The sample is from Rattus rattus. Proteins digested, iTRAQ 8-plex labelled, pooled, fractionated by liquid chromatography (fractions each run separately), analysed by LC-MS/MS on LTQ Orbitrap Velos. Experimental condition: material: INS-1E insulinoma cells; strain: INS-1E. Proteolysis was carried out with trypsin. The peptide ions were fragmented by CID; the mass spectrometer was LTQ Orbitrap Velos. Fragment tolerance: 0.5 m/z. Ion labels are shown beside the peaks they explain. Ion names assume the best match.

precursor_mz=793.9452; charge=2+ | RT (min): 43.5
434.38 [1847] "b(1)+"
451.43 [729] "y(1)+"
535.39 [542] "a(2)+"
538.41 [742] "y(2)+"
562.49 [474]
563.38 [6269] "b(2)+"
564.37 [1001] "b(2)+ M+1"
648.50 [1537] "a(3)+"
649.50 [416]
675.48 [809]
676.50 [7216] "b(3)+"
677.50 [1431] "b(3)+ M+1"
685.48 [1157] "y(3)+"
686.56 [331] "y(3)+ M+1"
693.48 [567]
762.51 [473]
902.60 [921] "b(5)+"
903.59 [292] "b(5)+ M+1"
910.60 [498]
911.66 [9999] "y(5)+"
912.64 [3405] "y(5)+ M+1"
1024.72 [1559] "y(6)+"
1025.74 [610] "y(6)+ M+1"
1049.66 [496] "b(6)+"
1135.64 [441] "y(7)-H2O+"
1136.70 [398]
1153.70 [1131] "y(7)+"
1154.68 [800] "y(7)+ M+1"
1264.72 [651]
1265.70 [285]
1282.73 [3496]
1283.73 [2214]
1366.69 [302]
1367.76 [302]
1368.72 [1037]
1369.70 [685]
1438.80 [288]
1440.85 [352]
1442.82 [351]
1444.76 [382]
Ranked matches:
  [iTRAQ8plex]-EEIPEFSK[iTRAQ8plex] (99%)
Modified residues: an iTRAQ 8-plex tag on the N-terminus and an iTRAQ 8-plex tag on K8
Calculated monoisotopic mass: 1585.8813 Da
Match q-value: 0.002
Protein match: NADPH--cytochrome P450 reductase (Por, P00388)
Residues: 49-56
Measured neutral mass: 1585.876 Da